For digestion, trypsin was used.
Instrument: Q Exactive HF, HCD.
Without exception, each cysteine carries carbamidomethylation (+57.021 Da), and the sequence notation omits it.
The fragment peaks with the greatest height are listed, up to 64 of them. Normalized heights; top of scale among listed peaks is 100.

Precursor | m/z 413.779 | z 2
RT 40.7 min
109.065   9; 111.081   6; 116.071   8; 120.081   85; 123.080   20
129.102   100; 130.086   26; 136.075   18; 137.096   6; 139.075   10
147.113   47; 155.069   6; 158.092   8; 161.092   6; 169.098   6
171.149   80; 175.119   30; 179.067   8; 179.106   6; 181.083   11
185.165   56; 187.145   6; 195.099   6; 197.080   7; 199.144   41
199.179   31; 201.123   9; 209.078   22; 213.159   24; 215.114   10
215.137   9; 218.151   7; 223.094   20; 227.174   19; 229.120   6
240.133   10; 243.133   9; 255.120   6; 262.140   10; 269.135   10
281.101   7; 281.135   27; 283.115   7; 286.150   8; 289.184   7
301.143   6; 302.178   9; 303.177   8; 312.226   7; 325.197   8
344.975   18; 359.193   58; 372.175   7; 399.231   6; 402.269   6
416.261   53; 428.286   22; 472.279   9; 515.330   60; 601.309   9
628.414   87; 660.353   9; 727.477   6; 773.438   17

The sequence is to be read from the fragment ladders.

Precursor m/z 413.779, charge 2+, neutral mass 825.543 Da.

y series (read from the C-terminus; start 19.018, water plus a proton):
y1 175.119: +156.101 = R
y 303.177: +128.058 = a mass that would fit Q, or A + G
y 416.261: +113.084 = L/I
y 515.330: +99.069 = V
y 628.414: +113.084 = L/I
y 727.477: +99.063 = V
The whole peptide (MH+) lies 99.07 above the last y ion, matching V

b ions, from the N-terminus, starting at a proton (1.007):
b2 199.144: +198.137 = tentatively V + V
b3 312.226: +113.082 = L/I

So far the sequence reads VVLVL<128.058>R, with masses in place of the unread parts. I and L are not distinguished.

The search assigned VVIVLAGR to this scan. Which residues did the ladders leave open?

AG accounts for the 128.058 gap (calc. 128.059).
Total: 825.544 Da calculated, 825.543 Da from the precursor.

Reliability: very high, 99%
Annotated peaks: y6 628.414, a2 171.149, y5 515.330, y4 416.261, b2 199.144, y1 175.119, y2-NH3 215.114, y3 303.177, y1-NH3 158.092, y3-NH3 286.150, b3 312.226, y4-NH3 399.231, y7 727.477